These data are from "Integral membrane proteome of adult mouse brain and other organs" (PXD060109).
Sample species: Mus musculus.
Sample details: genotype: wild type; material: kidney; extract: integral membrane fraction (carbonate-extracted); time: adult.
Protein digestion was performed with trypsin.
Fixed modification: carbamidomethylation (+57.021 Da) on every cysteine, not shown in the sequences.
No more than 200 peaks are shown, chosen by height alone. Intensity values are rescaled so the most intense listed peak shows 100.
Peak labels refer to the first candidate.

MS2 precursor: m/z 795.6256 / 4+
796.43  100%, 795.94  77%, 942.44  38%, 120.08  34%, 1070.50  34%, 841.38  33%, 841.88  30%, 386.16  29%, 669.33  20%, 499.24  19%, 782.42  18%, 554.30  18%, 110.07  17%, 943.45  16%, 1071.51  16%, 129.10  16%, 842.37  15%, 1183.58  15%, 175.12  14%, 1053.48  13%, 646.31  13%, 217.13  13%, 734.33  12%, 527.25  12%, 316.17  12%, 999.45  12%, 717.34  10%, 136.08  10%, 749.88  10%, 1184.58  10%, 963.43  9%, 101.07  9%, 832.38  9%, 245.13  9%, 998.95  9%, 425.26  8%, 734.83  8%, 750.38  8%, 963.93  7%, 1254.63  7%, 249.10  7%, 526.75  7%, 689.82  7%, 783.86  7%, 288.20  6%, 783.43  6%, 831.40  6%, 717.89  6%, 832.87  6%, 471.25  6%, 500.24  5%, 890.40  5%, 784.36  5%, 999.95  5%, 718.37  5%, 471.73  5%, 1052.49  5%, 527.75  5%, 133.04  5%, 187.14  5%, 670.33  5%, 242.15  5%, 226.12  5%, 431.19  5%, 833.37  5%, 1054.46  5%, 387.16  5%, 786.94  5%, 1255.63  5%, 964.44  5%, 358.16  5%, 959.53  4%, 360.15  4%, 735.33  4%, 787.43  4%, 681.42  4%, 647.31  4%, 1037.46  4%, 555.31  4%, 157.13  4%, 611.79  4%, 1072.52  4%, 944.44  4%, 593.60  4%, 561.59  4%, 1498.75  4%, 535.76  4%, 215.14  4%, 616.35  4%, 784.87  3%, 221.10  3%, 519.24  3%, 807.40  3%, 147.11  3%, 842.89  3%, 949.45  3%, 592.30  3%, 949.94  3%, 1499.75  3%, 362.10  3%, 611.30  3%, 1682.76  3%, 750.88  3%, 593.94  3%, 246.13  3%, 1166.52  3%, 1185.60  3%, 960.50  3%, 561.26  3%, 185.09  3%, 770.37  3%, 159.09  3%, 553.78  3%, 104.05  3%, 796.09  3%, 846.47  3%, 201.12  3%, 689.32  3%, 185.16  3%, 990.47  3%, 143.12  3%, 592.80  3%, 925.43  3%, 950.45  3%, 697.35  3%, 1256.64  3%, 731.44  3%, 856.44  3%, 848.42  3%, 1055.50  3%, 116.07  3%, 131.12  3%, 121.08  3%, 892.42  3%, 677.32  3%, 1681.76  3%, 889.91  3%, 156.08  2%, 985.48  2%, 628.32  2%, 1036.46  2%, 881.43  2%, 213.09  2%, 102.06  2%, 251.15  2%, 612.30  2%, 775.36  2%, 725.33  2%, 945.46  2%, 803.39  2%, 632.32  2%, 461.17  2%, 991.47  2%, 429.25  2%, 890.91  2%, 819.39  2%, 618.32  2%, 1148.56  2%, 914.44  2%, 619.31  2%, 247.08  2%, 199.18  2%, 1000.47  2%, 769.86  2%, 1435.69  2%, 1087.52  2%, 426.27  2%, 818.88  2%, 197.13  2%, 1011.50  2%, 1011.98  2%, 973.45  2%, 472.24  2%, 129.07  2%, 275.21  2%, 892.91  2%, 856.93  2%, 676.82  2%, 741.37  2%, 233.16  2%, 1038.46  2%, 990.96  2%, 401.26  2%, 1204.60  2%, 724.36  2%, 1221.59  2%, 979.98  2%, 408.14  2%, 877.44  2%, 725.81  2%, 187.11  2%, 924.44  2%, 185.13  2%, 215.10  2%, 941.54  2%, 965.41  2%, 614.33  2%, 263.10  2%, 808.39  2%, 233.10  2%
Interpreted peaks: immonium Q (101.07), immonium E (102.06), immonium M (104.05), immonium H (110.07), immonium F (120.08), immonium F isotope (121.08), immonium C(cam) (133.04), internal AI-CO (157.13), y1 (175.12), internal DP-CO (185.09), internal AI (185.13), internal DV-CO (187.11), internal DP (213.09), internal DV (215.10), internal PF-CO (217.13), a2 (221.10), internal IQ (242.15), internal PF (245.13), internal PF isotope (246.13), internal DM (247.08), b2 (249.10), internal HL (251.15), internal FD (263.10), y2 (288.20), internal PFA (316.17), a3 (358.16), internal DPF (360.15), internal DMD (362.10), b3 (386.16), b3 isotope (387.16), y3 (425.26), y3 isotope (426.27), internal PFAI (429.25), internal DPFA (431.19), internal DMDV (461.17), b8-H2O++ (471.25), y7++ (471.73), y7++ isotope (472.24), b4 (499.24), b4 isotope (500.24), y8-H2O++ (526.75), y8-NH3++ (527.25), y8-NH3++ isotope (527.75), y8++ (535.76), b9++ (553.78), y4 (554.30), y4 isotope (555.31), b14+++ (561.26), y9++ (592.30), y9++ isotope (592.80), b15+++ (593.60), b15+++ isotope (593.94), b10++ (611.30), b10++ isotope (611.79), b10++ 2nd isotope (612.30), a5 (618.32), y10-NH3++ (619.31), b5 (646.31), b5 isotope (647.31), y5 (669.33), y5 isotope (670.33), b11++ (676.82), b11++ isotope (677.32), b6 (717.34), b12-H2O++ (725.33), b12-NH3++ (725.81), b12++ (734.33), b12++ isotope (734.83), b12++ 2nd isotope (735.33), y12-NH3++ (741.37), y12++ (749.88), y12++ isotope (750.38), y12++ 2nd isotope (750.88), b13-NH3++ (775.36), y6 (782.42), b13++ (783.86), b13++ isotope (784.36), b13++ 2nd isotope (784.87), a7 (803.39), y13++ (807.40), b7 (831.40), b14-H2O++ (832.38), b14++ (841.38), b14++ isotope (841.88), b14++ 2nd isotope (842.37), y14-NH3++ (848.42), b15++ (889.91), y15++ (914.44), y7-H2O (924.44), y7-NH3 (925.43), y7 (942.44), y7 isotope (943.45), b16++ (963.43), b16++ isotope (963.93), b16++ 2nd isotope (964.44), b17++ (998.95), b17++ isotope (999.45), b17++ 2nd isotope (999.95), y17++ (1037.46), y8-H2O (1052.49), y8-NH3 (1053.48), b18++ (1055.50), y8 (1070.50), y8 isotope (1071.51), y9 (1183.58), y9 isotope (1184.58), b10 (1221.59), y10 (1254.63), y10 isotope (1255.63), y10 2nd isotope (1256.64), y12 (1498.75), y12 isotope (1499.75), b14 (1681.76), b14 isotope (1682.76)
Putative peptide: [-17.0265]-QHHLFANKFDMDVDPFAIQCLDEHLR
Confidence in the match: 99%
Calculated mass: 3178.4753 Da; Intensity explained: 65%; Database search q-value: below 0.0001; Organism: Mus musculus; Stretches of unproven order: Q1-H2, K8-F9